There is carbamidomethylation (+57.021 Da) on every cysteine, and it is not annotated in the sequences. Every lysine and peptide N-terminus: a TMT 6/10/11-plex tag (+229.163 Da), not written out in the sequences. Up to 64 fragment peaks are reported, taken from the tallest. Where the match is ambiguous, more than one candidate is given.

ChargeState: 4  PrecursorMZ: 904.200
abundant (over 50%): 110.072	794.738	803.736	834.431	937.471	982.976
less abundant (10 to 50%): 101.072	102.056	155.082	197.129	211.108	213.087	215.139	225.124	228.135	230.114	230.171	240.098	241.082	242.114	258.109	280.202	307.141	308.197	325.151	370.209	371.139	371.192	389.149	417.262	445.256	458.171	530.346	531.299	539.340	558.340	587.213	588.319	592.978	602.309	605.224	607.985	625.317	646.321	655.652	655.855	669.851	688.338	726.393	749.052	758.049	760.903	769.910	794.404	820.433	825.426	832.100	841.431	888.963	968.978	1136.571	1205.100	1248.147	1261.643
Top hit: ESEKENYLSEHCPPLHIP[+15.9949]GSMSEVQEL
Chance of being right: 50%
Other possibilities: ESEKENYLSEHCPPLHIPGSM[+15.9949]SEVQEL (20%)
These differ only in where the modification sits.
Observed mass: 3612.771 Da
Peak labels (first sequence):
- 531.299: b5++
- 588.319: b6++
- 669.851: b7++
- 726.393: b8++
- 769.910: b9++
- 834.431: b10++
- 602.309: b11+++
- 982.976: b12++
- 655.652: b12+++
- 1136.571: b15++
- 758.049: b15+++
- 1205.100: b16++
- 803.736: b16+++
- 1261.643: b17++
- 841.431: b17+++
- 371.192: y3-H2O
- 760.903: b9-H2O++
- 228.135: int(VQ)
- 230.114: int(QE-CO)
- 240.098: int(QE-H2O)
- 258.109: int(QE)
- 308.197: int(PPL)
- 389.149: int(P[+15.9949]GSM)
- 445.256: int(PPLH)
- 558.340: int(PPLHI)
- 605.224: int(P[+15.9949]GSMSE)
- 101.072: immonium Q
- 102.056: immonium E
- 110.072: immonium H
- 230.171: tag ion

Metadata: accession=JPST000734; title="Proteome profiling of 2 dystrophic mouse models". Sample source (organism): Mus musculus. Experimental condition: strain: C57BL/6 background; material: tibialis anterior muscle; health: mixed: healthy and Duchenne muscular dystrophy models; time: 16 weeks of age; multiplexed genotypes: wild type, mdx, mdx52 (3 mice each); fraction: IEF fraction 64. Digested with trypsin. Run on Q Exactive, fragmented with HCD.